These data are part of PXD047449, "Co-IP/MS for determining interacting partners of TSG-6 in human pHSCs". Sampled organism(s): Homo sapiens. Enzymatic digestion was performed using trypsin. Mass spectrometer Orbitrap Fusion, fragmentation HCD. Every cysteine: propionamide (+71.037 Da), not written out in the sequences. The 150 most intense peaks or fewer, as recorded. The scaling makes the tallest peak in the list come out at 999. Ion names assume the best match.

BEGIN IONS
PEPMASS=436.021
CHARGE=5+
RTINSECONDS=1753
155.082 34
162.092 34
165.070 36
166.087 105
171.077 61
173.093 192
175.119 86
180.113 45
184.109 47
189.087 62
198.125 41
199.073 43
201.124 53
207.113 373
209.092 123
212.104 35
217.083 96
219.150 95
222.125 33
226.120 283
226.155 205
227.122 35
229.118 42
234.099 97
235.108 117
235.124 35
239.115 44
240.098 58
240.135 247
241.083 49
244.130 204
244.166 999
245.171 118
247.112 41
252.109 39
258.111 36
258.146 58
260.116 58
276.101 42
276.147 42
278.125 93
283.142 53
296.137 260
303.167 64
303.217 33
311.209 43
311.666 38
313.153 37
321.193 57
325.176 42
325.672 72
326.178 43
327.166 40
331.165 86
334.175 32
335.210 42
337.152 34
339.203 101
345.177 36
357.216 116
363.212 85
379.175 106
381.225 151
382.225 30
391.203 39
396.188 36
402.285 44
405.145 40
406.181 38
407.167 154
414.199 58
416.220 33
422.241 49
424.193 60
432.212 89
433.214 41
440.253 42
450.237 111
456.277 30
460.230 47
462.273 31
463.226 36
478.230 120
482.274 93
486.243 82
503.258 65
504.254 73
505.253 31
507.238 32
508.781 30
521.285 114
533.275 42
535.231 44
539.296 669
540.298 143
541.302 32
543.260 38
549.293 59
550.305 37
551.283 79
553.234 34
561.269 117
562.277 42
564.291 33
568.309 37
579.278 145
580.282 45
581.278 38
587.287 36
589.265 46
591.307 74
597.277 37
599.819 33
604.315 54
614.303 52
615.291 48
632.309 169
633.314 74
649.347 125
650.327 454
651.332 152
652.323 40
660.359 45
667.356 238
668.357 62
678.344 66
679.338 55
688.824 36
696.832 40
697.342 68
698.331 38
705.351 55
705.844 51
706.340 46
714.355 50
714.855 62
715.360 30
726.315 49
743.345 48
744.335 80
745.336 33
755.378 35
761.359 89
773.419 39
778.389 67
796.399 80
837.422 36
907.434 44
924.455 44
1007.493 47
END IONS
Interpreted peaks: 244.166 y2 +PK | 381.225 y3 +H | 482.274 y4 +T | 539.296 y5 +G | 667.356 y6 +Q | 796.399 y7 +E | 924.455 y8 +Q | 714.355 y12 2+ | 837.422 y14 2+ +FV | 173.093 b2 +AT | 416.220 b4 +DK | 226.155 y2-H2O | 363.212 y3-H2O | 521.285 y5-H2O | 649.347 y6-H2O | 325.176 y6-H2O 2+ | 325.672 y6-NH3 2+ | 778.389 y7-H2O | 907.434 y8-NH3 | 1007.493 y9-CH4SO | 705.351 y12-H2O 2+ | 155.082 b2-H2O | 632.309 b6-H2O | 278.125 internal GTH-H2O | 296.137 internal GTH | 313.153 internal DKS-H2O | 327.166 internal TDK-H2O | 331.165 internal DKS | 334.175 internal SFV | 339.203 internal VEK-H2O | 345.177 internal TDK | 357.216 internal VEK | 405.145 internal M(ox)QE | 424.193 internal QGTH | 432.212 internal TDKS | 462.273 internal KSFV | 478.230 internal DKSF | 504.254 internal EKVM(ox) | 245.171 y2 isotope | 382.225 y3 isotope | 433.214 internal TDKS isotope | 505.253 internal EKVM(ox) isotope | 540.298 y5 isotope | 541.302 y5 2nd isotope | 633.314 b6-H2O isotope | 668.357 y6 isotope | 714.855 y12 2+ isotope | 715.360 y12 2+ 2nd isotope
Sequences that fit:
1. ATDKSFVEKVM(ox)QEQGTHPK (very high, 99%)
Share of listed intensity explained: 44%
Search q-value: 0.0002
Protein: Myosin-9 (MYH9, P35579)
Protein's organism: Homo sapiens
Measured neutral mass: 2175.069 Da
Order not fixed by the main ion series: A1-T2, D3-K4, F6-V7, E8-M11, P18-K19